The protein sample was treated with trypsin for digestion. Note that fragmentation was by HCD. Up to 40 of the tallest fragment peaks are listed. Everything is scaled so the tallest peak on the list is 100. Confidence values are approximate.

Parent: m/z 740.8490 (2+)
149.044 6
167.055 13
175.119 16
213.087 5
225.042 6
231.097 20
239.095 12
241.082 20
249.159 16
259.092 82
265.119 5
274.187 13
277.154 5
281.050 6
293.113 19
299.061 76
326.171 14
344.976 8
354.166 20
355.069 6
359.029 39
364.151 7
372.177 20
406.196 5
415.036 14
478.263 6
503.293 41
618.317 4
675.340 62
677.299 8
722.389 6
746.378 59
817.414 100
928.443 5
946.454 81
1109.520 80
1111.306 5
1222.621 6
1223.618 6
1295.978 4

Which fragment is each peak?
y1 (175.119); a2 (231.097); b2-H2O (241.082); internal IY-CO (249.159); b2 (259.092); internal YE-CO (265.119); y2 (274.187); internal IY (277.154); internal YE (293.113); b3-H2O (354.166); internal YEA (364.151); b3 (372.177); internal EIY (406.196); y4 (503.293); y5 (618.317); y6 (675.340); y7 (746.378); y8 (817.414); y9-H2O (928.443); y9 (946.454); y10 (1109.520)

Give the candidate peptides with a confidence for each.
* EEIYEAAGDQTVR	0.99

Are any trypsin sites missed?
The peptide contains none.

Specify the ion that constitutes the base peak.
m/z 817.414 represents y8, namely the last 8 residues (AAGDQTVR), charge 1+.

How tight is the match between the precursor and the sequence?
Error in ppm: -0.5 (calculated m/z 740.8494).